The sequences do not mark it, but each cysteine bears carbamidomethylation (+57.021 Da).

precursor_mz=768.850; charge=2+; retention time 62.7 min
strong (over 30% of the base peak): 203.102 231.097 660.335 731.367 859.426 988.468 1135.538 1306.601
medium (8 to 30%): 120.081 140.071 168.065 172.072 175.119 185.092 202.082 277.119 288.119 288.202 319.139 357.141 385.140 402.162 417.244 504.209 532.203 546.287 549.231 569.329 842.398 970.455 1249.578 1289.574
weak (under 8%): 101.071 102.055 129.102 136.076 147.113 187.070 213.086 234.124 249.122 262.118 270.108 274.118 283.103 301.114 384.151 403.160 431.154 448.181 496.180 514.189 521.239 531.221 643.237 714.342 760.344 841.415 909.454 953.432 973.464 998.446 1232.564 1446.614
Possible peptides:
1. TEGNFEQANEELR | very high, 99%
Modified residues: none | Calculated mass: 1535.6852 Da | Share of listed intensity explained: 82% | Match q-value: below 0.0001 | Neutral mass: 1535.685 Da | Order taken from the database: T1-E2
Fragment assignments:
988.468  y8
859.426  y7
731.367  y6
203.102  a2
231.097  b2
1306.601  y11
1135.538  y9
660.335  y5
175.119  y1
288.202  y2
842.398  y7-NH3
120.081  imm(F)
402.162  b4
288.119  b3
1249.578  y10
417.244  y3
970.455  y8-H2O
546.287  y4
172.072  internal GN
1289.574  y11-NH3
549.231  b5
319.139  internal GNF
277.119  internal FE
532.203  b5-NH3
270.108  b3-H2O
841.415  y7-H2O
301.114  internal EGN
531.221  b5-H2O
283.103  internal EGN-H2O
1232.564  y10-NH3
213.086  b2-H2O
448.181  internal EGNF
234.124  internal NF-CO
101.071  imm(Q)
187.070  internal EG
262.118  internal NF
102.055  imm(E)
249.122  internal FE-CO
384.151  b4-H2O
714.342  y6-NH3

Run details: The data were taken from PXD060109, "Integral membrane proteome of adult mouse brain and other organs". The sample was prepared from Mus musculus. Membrane preparations extracted with 100 mM Na2CO3 pH 11, pellets solubilized in ComplexioLyte91, short SDS-PAGE, in-gel tryptic digestion; nanoLC C18 reversed-phase, LTQ Orbitrap XL (also Q Exactive HF-X), label-free quantification. Recorded for this sample: genotype: wild type; material: skeletal muscle; extract: integral membrane fraction (carbonate-extracted); time: adult. Proteolysis: trypsin.